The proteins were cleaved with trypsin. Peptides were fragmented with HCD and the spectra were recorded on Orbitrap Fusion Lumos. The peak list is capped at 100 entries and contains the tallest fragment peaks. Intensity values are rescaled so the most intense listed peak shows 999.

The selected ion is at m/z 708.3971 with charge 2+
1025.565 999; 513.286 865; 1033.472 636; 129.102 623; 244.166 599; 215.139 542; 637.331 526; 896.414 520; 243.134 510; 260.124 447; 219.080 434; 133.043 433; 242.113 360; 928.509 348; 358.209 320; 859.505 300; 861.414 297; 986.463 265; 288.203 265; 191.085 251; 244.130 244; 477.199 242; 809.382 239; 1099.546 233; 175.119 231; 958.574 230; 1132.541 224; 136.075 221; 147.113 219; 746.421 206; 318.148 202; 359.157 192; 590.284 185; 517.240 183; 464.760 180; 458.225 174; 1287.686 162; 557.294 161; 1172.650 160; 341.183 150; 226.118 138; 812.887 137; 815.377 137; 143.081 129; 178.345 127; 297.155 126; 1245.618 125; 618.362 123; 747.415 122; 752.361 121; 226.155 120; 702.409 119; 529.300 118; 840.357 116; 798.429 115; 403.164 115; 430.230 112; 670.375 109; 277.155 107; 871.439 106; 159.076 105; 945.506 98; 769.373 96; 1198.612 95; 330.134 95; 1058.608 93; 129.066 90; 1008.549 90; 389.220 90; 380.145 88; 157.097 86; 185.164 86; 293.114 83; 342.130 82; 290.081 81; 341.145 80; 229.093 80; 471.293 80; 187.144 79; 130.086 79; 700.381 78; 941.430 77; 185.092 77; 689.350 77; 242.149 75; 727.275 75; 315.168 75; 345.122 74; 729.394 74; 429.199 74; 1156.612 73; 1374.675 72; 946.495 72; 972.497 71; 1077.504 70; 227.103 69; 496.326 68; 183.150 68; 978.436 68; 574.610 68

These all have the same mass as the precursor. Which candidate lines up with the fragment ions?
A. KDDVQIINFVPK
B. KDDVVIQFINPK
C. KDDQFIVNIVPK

Pick B, KDDVVIQFINPK. The number of matched b and y ions is 8 for A, 15 for B and 6 for C.

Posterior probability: 0.99
Peak labels: 129.102 -> y1-H2O | 244.166 -> y2 | 358.209 -> y3 | 859.505 -> y7 | 244.130 -> b2 | 958.574 -> y8 | 147.113 -> y1 | 746.421 -> y6 | 359.157 -> b3 | 458.225 -> b4 | 1287.686 -> y11 | 557.294 -> b5 | 341.183 -> y3-NH3 | 226.118 -> b2-H2O | 618.362 -> y5 | 226.155 -> y2-H2O | 529.300 -> a5 | 430.230 -> a4 | 670.375 -> b6 | 945.506 -> b8 | 389.220 -> internal-IQF | 342.130 -> b3-NH3 | 341.145 -> b3-H2O | 471.293 -> y4 | 130.086 -> y1-NH3 | 729.394 -> y6-NH3 | 429.199 -> internal-DDVV | 227.103 -> b2-NH3